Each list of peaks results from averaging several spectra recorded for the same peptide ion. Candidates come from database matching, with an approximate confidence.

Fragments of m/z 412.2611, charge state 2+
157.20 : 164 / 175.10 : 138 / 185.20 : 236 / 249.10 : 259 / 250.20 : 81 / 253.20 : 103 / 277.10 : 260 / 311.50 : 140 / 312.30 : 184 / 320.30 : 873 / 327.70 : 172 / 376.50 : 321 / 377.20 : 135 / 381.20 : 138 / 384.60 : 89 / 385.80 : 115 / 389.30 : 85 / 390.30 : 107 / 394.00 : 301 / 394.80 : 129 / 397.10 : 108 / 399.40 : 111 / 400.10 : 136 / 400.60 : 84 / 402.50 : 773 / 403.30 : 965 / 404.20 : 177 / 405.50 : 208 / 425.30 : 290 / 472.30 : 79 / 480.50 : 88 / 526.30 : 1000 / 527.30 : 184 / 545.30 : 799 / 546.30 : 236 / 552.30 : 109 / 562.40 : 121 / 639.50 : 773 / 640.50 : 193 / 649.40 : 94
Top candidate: ALITIHR (99%)
Formula: C37H66N12O9
Calculated mass: 822.5076 Da
Explained intensity: 51%
Backbone bonds with an ion: 5 of 6
Labelled peaks:
* 175.10 = y1
* 312.30 = y2
* 425.30 = y3
* 526.30 = y4
* 639.50 = y5
* 320.30 = y5^2
* 185.20 = b2
* 399.40 = b4
* 649.40 = b6
* 381.20 = b4-18
* 157.20 = a2 or y1-18
* 403.30 = parent-18^2
* 527.30 = y4 iso1
* 640.50 = y5 iso1

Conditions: Sample organism: Schizosaccharomyces pombe. Which fragmentation method? CID. Fragments were measured at unit resolution, so match them within 0.5 m/z.